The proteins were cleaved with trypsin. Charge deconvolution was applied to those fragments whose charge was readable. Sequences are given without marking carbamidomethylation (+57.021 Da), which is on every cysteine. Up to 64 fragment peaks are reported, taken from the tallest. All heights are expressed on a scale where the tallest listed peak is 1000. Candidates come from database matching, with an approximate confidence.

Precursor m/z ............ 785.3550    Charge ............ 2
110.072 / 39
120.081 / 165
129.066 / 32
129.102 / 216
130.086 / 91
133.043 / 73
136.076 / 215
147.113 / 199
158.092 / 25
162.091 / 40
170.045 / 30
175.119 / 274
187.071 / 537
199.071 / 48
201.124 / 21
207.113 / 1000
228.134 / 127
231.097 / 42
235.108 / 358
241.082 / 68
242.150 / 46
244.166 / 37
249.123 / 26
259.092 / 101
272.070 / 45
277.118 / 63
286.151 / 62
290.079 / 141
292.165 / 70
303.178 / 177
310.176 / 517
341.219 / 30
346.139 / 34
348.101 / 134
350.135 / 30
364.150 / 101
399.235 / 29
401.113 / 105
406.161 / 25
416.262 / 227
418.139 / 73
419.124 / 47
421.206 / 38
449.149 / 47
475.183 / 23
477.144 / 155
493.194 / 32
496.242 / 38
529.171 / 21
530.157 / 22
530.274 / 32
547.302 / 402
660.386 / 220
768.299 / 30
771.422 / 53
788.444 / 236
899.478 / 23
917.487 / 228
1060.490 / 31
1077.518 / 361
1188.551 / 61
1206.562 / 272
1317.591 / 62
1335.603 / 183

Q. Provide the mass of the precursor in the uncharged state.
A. The calculation (m/z − 1.00728) × 2 returns 1568.695 Da.

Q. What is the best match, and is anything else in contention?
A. SFEECEQIMLQR, probability 0.99

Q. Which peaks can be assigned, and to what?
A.
120.081,immonium F
133.043,immonium C(cam)
158.092,y1-NH3+
175.119,y1+
207.113,a2+
231.097,int EE-CO
235.108,b2+
241.082,int EE-H2O
242.150,int QI
249.123,int FE-CO
259.092,int EE
272.070,int EC-H2O
277.118,int FE
286.151,y2-NH3+
290.079,int EC
303.178,y2+
346.139,b3-H2O+
364.150,b3+
399.235,y3-NH3+
401.113,int EEC-H2O
406.161,int FEE
416.262,y3+
418.139,int CEQ
419.124,int EEC
475.183,b4-H2O+
493.194,b4+
530.274,y4-NH3+
547.302,y4+
660.386,y5+
771.422,y6-NH3+
788.444,y6+
899.478,y7-H2O+
917.487,y7+
1060.490,y8-NH3+
1077.518,y8+
1188.551,y9-H2O+
1206.562,y9+
1317.591,y10-H2O+
1335.603,y10+

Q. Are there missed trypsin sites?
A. Zero.

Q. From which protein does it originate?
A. Translation initiation factor eIF2B subunit alpha (LOC118269579, A0A2H1VK25, Spodoptera frugiperda), residues 86 to 97.

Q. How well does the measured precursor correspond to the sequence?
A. Error -0.6 ppm vs. calculated m/z 785.3554.

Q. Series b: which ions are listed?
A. b2, b3 and b4.